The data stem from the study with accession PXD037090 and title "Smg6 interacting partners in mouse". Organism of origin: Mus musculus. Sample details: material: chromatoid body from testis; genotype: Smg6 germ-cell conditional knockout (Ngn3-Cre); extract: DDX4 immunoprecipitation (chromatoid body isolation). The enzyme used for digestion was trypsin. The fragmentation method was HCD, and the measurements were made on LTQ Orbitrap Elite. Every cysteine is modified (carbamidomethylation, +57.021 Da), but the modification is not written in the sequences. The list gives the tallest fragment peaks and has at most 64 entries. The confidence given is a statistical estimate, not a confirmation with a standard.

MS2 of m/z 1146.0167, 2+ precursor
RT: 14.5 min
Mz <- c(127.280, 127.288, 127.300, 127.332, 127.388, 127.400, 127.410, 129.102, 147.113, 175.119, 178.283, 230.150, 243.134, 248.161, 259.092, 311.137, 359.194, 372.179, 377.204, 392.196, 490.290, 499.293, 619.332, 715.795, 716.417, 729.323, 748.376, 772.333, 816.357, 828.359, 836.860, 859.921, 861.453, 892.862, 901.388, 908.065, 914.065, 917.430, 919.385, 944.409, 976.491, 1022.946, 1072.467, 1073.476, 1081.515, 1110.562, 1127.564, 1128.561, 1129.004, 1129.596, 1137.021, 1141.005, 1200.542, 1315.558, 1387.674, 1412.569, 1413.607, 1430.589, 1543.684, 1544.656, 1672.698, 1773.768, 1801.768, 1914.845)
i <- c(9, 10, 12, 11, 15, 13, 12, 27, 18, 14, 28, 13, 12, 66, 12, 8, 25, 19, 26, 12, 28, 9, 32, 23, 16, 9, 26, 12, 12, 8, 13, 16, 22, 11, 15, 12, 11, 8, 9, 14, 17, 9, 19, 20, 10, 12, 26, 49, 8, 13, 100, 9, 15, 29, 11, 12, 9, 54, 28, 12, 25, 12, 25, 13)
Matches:
#1 EAQEDRSQQQDDIEELETK (confidence 99%)
Calculated monoisotopic mass: 2290.0197 Da
Protein match: Serine/threonine-protein kinase WNK1 (Wnk1, P83741)
Taxon: Mus musculus
Residues the ladder does not order: A2-E4
Ion assignments:
  129.102 y(1)-H2O+
  147.113 y(1)+
  230.150 y(2)-H2O+
  243.134 IE internal
  248.161 y(2)+
  259.092 EE internal
  311.137 b(3)-H2O+
  359.194 y(3)-H2O+
  372.179 IEE internal
  377.204 y(3)+
  490.290 y(4)+
  619.332 y(5)+
  715.795 b(12)++
  729.323 b(6)+
  748.376 y(6)+
  772.333 b(13)++
  816.357 b(7)+
  828.359 b(14)-NH3++
  836.860 b(14)++
  859.921 y(14)++
  861.453 y(7)+
  892.862 b(15)-NH3++
  901.388 b(15)++
  917.430 y(15)++
  944.409 b(8)+
  976.491 y(8)+
  1072.467 b(9)+
  1073.476 b(9)+ iso1
  1081.515 y(18)++
  1137.021 p-H2O++
  1200.542 b(10)+
  1315.558 b(11)+
  1412.569 b(12)-H2O+
  1430.589 b(12)+
  1543.684 b(13)+
  1672.698 b(14)+
  1773.768 a(15)+
  1801.768 b(15)+
  1914.845 b(16)+